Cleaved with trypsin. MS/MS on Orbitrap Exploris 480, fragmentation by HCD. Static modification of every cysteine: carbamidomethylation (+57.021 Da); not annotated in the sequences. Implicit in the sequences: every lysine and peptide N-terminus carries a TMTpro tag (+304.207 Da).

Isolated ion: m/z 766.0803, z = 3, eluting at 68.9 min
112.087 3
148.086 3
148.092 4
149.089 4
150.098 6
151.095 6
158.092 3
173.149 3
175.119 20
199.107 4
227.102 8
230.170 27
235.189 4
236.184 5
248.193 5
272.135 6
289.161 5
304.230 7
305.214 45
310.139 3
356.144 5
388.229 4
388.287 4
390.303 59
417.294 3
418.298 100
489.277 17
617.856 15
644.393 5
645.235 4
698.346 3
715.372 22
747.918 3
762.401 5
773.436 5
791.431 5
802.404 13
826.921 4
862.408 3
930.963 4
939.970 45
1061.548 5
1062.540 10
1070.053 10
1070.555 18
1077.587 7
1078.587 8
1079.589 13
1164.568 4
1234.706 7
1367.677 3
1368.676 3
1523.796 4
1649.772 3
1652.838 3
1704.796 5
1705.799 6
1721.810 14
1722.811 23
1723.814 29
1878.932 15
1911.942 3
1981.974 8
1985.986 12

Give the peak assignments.
175.119: y1 +R
289.161: y2 +N
388.229: y3 +V
489.277: y4 +T
715.372: y6 +PE
802.404: y7 +S
1234.706: y8 +K
617.856: y8^2
1523.796: y11 +SSD
762.401: y11^2
1652.838: y12 +E
826.921: y12^2
1878.932: y14 +PE
939.970: y14^2
418.298: b1 +I
644.393: b3 +PE
773.436: b4 +E
747.918: b8^2
791.431: b9^2 +S
158.092: y1-17
272.135: y2-17
698.346: y6-17
930.963: y14-18^2
390.303: a1
199.107: internal PE-28
227.102: internal PE
356.144: internal PEE
645.235: internal PEESSD
112.087: immonium R-17
305.214: intact tag

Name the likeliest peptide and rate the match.
IPEESSDKSPETVNR (prob. 99%)

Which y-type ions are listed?
y1, y2, y3, y4, y6, y7, y8, y11, y12 and y14.

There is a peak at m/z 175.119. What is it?
The identity of the m/z 175.119 peak is y1: the last residue (R), charge 1+.